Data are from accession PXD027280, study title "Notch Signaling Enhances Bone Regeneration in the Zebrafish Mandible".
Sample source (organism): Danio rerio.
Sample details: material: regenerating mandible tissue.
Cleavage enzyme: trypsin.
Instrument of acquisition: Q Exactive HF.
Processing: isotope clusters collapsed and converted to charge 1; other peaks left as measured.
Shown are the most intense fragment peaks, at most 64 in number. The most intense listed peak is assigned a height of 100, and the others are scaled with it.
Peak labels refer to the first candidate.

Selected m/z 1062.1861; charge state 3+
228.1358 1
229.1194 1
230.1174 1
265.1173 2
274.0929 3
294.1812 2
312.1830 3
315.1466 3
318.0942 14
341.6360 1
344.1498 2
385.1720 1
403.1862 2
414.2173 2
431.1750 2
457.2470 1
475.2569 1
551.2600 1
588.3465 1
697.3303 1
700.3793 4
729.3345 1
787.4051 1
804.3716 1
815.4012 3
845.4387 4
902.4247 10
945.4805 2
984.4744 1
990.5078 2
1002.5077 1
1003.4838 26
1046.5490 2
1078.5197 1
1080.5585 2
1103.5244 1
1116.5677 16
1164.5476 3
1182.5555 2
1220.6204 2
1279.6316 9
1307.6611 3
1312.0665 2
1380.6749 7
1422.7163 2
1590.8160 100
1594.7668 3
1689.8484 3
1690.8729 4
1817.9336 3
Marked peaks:
- int. QV, 228.1358
- int. DL, 229.1194
- int. TY, 265.1173
- y2, 312.1830
- int. WQ, 315.1466
- b3, 318.0942
- a4, 403.1862
- int. WQV, 414.2173
- b4, 431.1750
- int. PLTY, 475.2569
- y6, 700.3793
- y14-NH3²⁺, 787.4051
- y7, 815.4012
- y15²⁺, 845.4387
- y8, 902.4247
- y17²⁺, 1002.5077
- y9, 1003.4838
- y10, 1116.5677
- y11, 1279.6316
- y12, 1380.6749
- y14, 1590.8160
- b14, 1594.7668
- y15, 1689.8484
- y16, 1817.9336
First choice: SDDLSQTSSFLWQVPLTYITSDSTTVHR
Match probability: 99%
Alternative assignments: none
PTMs: none
Chemical formula: C140H214N36O49
Theoretical neutral mass: 3183.5360 Da
Precursor error: +0.1 ppm
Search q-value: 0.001
Measured neutral mass: 3183.536 Da
Residues whose order the peaks leave open: S1-D3, S5-L11, P15-L16, S23-V26, H27-R28